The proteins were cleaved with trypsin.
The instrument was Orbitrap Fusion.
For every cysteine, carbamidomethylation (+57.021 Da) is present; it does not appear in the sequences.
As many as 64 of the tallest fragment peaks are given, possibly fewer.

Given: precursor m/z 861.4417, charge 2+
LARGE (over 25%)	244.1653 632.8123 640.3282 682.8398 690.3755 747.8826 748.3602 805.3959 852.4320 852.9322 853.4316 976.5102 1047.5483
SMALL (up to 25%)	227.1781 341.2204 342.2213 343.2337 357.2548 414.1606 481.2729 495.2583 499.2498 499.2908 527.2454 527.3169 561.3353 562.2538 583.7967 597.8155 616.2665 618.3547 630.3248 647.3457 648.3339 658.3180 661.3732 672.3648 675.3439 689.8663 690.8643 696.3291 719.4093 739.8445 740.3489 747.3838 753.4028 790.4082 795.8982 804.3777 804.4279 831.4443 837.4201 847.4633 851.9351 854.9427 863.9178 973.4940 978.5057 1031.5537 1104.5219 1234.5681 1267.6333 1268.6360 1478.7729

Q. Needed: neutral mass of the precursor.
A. A neutral mass of 1720.869 Da follows from (m/z − 1.00728) × 2.

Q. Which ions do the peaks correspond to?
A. 244.1653: y2 +PK, 343.2337: y3 +V, 561.3353: y5 +FA, 618.3547: y6 +G, 719.4093: y7 +T, 847.4633: y8 +Q, 976.5102: y9 +E, 1047.5483: y10 +A, 1267.6333: y12 +GY, 748.3602: y14(2+) +NN, 227.1781: b2 +LL, 341.2204: b3 +N, 675.3439: b6 +NGY, 1104.5219: b10, 739.8445: y14-NH3(2+), 795.8982: y15-H2O(2+), 495.2583: b5-NH3, 658.3180: b6-NH3, 647.3457: a6, 852.4320: precursor-H2O(2+), 852.9322: precursor-NH3(2+), 740.3489: y14-NH3(2+) 13C, 853.4316: precursor-NH3(2+) 13C, 1268.6360: y12 13C

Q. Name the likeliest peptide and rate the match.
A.
  LLNNGYAEQTGFAVPK (prob. 99%)

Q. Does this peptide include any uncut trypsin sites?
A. It has none.